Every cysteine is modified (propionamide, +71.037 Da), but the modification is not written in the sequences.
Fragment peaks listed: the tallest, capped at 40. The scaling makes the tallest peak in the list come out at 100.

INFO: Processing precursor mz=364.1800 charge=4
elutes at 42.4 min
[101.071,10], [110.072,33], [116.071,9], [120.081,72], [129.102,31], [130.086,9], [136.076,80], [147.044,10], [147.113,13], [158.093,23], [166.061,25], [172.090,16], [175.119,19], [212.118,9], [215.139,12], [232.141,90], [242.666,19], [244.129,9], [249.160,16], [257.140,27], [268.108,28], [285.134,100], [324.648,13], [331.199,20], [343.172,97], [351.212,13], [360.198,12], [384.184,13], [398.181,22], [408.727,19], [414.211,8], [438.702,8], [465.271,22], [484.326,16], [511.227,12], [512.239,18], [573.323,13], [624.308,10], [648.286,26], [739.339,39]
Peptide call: FHPEHFLDAQGR
Estimated probability: 99%
Formula: C66H92N20O18; Matched intensity: 61%; Order not fixed by the main ion series: F1-H2, P3-E4, L7-D8
Peak assignments:
- immonium Q, 101.071
- immonium H, 110.072
- immonium F, 120.081
- y1-NH3, 158.093
- y3-NH3(2+), 172.090
- y1, 175.119
- y2, 232.141
- a2, 257.140
- b2, 285.134
- b5(2+), 324.648
- y3-NH3, 343.172
- y3, 360.198
- b6(2+), 398.181
- y4-NH3, 414.211
- b4, 511.227
- b8(2+), 512.239
- b5, 648.286
- PEHFLD internal, 739.339

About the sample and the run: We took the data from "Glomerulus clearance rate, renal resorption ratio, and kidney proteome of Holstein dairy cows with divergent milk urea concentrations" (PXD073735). Source species: Bos taurus. Sample conditions: strain: German Holstein; material: kidney cortex and medulla; medium: total mixed ration, 15% crude protein. Protein cleavage by trypsin. Instrument of acquisition: Q Exactive HF.